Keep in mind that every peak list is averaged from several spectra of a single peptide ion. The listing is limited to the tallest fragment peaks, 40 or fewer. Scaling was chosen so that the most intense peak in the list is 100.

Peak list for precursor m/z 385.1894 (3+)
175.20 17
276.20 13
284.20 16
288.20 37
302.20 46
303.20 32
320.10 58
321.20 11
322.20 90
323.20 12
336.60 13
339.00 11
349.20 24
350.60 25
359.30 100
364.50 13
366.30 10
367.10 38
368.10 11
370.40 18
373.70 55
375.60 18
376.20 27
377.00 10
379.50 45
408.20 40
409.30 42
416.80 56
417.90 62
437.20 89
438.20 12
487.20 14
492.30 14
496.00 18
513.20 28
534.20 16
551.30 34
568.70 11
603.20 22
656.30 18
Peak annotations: y1 at 175.20; y2 at 322.20; y3 at 437.20; y4 at 551.30; y4++ at 276.20; y6++ at 417.90; y7++ at 496.00; b2 at 320.10; b4 at 603.20; b4++ at 302.20; b5++ at 359.30; b6++ at 416.80; precursor-H2O+++ at 379.50; y3 isotope at 438.20
Possible peptides: {"YRPWNDFR": "almost certain, 99%"}
Formula: C54H72N16O13
Explained intensity: 54%
Protein match: Probable low-specificity L-threonine aldolase (gly1, O13940)
Protein positions: 25-32
Protein's organism: Schizosaccharomyces pombe
Order taken from the database: P3-W4

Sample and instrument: The sample comes from Schizosaccharomyces pombe. Ion dissociation was performed by CID. Expect fragment mass errors of up to 0.5 m/z.